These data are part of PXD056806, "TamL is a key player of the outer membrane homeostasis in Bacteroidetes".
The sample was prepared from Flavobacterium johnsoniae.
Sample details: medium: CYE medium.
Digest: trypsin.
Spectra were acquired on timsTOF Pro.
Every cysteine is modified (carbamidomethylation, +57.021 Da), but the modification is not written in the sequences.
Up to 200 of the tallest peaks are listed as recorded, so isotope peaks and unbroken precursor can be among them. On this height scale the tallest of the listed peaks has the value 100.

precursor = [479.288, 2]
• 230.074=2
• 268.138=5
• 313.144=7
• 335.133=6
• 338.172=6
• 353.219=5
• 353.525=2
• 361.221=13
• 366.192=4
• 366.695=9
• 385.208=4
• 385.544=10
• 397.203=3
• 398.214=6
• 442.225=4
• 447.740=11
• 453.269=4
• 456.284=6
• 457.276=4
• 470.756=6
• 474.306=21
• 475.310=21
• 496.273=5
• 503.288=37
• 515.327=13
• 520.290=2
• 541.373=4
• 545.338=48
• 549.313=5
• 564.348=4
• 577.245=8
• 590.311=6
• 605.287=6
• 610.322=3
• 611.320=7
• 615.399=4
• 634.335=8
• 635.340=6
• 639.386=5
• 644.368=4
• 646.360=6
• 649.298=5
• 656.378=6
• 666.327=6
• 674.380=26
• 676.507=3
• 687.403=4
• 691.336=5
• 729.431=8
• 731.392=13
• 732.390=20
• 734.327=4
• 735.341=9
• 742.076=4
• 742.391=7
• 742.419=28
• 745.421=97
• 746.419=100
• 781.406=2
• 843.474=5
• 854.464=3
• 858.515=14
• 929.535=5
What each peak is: 361.221 y3, 385.208 IAEA internal, 456.284 y4-H2O, 457.276 y4-NH3, 474.306 y4, 545.338 y5, 656.378 y6-H2O, 674.380 y6, 745.421 y7, 858.515 y8
Assignment: VIAEALVSR - 99%
PTMs: none | Calculated monoisotopic mass: 956.5655 Da | Intensity explained: 33% | Species: Flavobacterium johnsoniae | Observed mass: 956.561 Da | Order taken from the database: V7-R9